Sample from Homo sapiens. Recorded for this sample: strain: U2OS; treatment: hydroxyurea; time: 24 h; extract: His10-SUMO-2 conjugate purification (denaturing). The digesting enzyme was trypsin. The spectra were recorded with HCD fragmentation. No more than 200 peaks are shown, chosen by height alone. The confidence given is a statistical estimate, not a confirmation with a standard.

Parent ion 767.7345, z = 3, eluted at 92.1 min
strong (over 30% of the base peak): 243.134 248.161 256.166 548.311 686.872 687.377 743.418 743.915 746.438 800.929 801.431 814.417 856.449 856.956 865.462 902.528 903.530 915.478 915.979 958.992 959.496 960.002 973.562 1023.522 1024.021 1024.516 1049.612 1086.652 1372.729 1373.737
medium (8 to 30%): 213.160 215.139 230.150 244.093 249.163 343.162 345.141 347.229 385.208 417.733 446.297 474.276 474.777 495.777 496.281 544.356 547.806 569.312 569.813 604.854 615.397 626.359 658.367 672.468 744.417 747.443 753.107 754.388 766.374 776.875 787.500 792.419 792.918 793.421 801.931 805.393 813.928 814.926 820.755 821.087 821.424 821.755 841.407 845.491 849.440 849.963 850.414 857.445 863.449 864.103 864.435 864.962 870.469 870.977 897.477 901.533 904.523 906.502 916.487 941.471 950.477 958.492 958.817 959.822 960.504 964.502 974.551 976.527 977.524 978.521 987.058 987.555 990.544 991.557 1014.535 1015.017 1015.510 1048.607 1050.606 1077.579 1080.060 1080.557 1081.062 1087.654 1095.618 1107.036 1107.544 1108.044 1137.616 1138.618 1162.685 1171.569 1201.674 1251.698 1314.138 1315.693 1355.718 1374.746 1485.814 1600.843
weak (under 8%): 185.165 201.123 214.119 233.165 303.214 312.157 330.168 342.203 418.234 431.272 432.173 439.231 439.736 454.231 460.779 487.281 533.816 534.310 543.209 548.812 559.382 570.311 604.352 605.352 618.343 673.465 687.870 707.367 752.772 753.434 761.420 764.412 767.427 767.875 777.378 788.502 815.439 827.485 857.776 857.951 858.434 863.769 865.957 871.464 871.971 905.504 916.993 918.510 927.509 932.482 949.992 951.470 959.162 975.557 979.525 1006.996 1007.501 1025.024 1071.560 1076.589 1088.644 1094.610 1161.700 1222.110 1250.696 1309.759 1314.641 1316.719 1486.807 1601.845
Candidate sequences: {"(+43.01)-VIESTQDLGNDLAGVMALQRK": "very high, 99%"}
Calculated monoisotopic mass: 2300.1794 Da
Error: +1.0 ppm
Share of listed intensity explained: 53%
From protein: Spectrin beta chain, non-erythrocytic 1 (SPTBN1, Q01082)
Location: 977-997
Observed mass: 2300.182 Da
Annotated peaks: y8 = 902.528, y18^2+ isotope = 959.496, y18^2+ = 958.992, y9 = 973.562, b2 = 256.166, y15^2+ = 800.929, y6 = 746.438, y13^2+ = 686.872, y15^2+ isotope = 801.431, y13 = 1372.729, y19^2+ = 1023.522, y19^2+ isotope = 1024.021, y18^2+ 2nd isotope = 960.002, y17^2+ isotope = 915.979, y10 = 1086.652, internal-IE = 243.134, y16-NH3^2+ = 856.449, y8 isotope = 903.530, y17^2+ = 915.478, y14^2+ = 743.418, y14^2+ isotope = 743.915, y16-NH3^2+ isotope = 856.956, y16^2+ isotope = 865.462, y13^2+ isotope = 687.377, y13 isotope = 1373.737, y19^2+ 2nd isotope = 1024.516, y5 = 615.397, y10 isotope = 1087.654, y15^2+ 2nd isotope = 801.931, b3 = 385.208, y15-NH3^2+ isotope = 792.918, y16^2+ = 864.962, y6 isotope = 747.443, y20^2+ isotope = 1080.557, y19-NH3^2+ = 1015.017, y20^2+ = 1080.060, y4 = 544.356, y15-NH3^2+ 2nd isotope = 793.421, y11 = 1201.674, y15-NH3^2+ = 792.419, y14 = 1485.814, internal-QD = 244.093, y13 2nd isotope = 1374.746, y18^2+ 3rd isotope = 960.504, y18-NH3^2+ = 950.477, y19-NH3^2+ isotope = 1015.510, y13-NH3 = 1355.718, y17^2+ 2nd isotope = 916.487, y7 = 845.491, internal-IE-CO = 215.139, y15 = 1600.843, y14^2+ 2nd isotope = 744.417, y12^2+ = 658.367, internal-TQD = 345.141, internal-NDL = 343.162, y20^2+ 2nd isotope = 1081.062, y12 = 1315.693, b4-H2O = 454.231, y14 isotope = 1486.807, internal-IES-H2O = 312.157, y18-H2O^2+ = 949.992, y16^2+ 2nd isotope = 865.957, y15 isotope = 1601.845, internal-STQD = 432.173, y3 = 431.272, internal-IES = 330.168, y20-NH3^2+ = 1071.560, y17^2+ 3rd isotope = 916.993, y2 = 303.214, y9^2+ = 487.281, y19^2+ 3rd isotope = 1025.024